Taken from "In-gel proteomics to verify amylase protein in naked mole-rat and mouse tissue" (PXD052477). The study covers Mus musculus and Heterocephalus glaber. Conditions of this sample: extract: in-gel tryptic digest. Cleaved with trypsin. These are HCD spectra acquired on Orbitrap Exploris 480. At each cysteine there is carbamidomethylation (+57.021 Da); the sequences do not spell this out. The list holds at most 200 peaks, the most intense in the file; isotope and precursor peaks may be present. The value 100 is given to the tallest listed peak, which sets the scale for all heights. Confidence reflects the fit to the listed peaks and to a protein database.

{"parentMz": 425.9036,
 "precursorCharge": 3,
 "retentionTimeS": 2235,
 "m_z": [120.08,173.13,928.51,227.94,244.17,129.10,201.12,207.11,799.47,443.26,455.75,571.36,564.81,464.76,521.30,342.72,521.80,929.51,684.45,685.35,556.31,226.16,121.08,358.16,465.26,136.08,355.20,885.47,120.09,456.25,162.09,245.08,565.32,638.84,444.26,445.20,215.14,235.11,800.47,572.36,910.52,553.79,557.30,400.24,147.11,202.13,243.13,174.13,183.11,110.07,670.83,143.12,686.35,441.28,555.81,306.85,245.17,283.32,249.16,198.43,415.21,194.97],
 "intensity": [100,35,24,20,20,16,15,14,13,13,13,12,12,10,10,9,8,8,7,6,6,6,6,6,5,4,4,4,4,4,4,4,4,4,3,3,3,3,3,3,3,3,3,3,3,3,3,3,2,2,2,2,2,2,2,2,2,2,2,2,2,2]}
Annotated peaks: 147.11 -> y1 +K, 244.17 -> y2 +P, 443.26 -> y4 +AQ, 571.36 -> y5 +K, 684.45 -> y6 +L, 342.72 -> y6(2+), 799.47 -> y7 +D, 400.24 -> y7(2+), 928.51 -> y8 +E, 464.76 -> y8(2+), 521.30 -> y9(2+) +I, 564.81 -> y10(2+) +S, 235.11 -> b2 +FS, 129.10 -> y1-H2O, 226.16 -> y2-H2O, 355.20 -> y3-NH3, 455.75 -> y8-H2O(2+), 555.81 -> y10-H2O(2+), 556.31 -> y10-NH3(2+), 207.11 -> a2, 173.13 -> internal SI-CO, 183.11 -> internal SI-H2O, 201.12 -> internal SI, 215.14 -> internal IE-CO, 243.13 -> internal IE, 245.08 -> internal ED, 358.16 -> internal IED, 441.28 -> internal LKAQ, 445.20 -> internal SIED, 120.08 -> imm F, 121.08 -> imm F isotope, 174.13 -> internal SI-CO isotope, 202.13 -> internal SI isotope, 245.17 -> y2 isotope, 456.25 -> y8-H2O(2+) isotope, 465.26 -> y8(2+) isotope, 565.32 -> y10(2+) isotope, 572.36 -> y5 isotope, 800.47 -> y7 isotope, 929.51 -> y8 isotope
ID: FSIEDLKAQPK (secure)
Modified residues: none | Formula: C58H94N14O18 | Calculated mass: 1274.6871 Da | Share of listed intensity explained: 82% | Residues whose order the peaks leave open: A8-Q9